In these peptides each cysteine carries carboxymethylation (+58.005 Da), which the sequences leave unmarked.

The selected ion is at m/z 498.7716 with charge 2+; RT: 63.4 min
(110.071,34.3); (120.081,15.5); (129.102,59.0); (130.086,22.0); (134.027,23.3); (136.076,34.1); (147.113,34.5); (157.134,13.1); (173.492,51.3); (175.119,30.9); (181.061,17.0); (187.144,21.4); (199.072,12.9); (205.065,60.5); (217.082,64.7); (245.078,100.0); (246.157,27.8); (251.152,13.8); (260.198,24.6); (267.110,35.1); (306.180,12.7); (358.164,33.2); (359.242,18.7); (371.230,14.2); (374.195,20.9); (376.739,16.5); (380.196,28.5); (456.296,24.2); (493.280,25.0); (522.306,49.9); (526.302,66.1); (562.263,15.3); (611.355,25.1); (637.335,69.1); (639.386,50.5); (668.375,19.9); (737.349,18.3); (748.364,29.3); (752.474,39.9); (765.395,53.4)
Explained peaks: y1 147.11, y2 260.20, y4 526.30, y5 639.39, y6 752.47, y6^2 376.74, b2 245.08, b3 358.16, b6 737.35, y1-H2O 129.10, y1-NH3 130.09, y3-H2O 371.23, a2 217.08, internal-IHE 380.20, internal-ELIH 493.28, imm H 110.07
Candidate: DELIHELK
ID confidence: confident
Modifications: none
Elemental formula: C44H73N11O15
Monoisotopic mass: 995.5288 Da
Precursor mass error: -0.1 ppm
Share of listed intensity explained: 48%
Protein match: Eukaryotic translation initiation factor 5B (EIF5B, O60841)
Location: 961-968
Residues whose order the peaks leave open: D1-E2, H5-E6

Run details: Sample origin: Homo sapiens. BioID proximity labelling in immortalized human podocytes with BirA-tagged RhoA, Rac1 and Cdc42 baits. Baits cover wild-type, nucleotide-free and constitutively active forms to map interactors of each nucleotide state. The proteins were cleaved with trypsin. Measured on Orbitrap Fusion.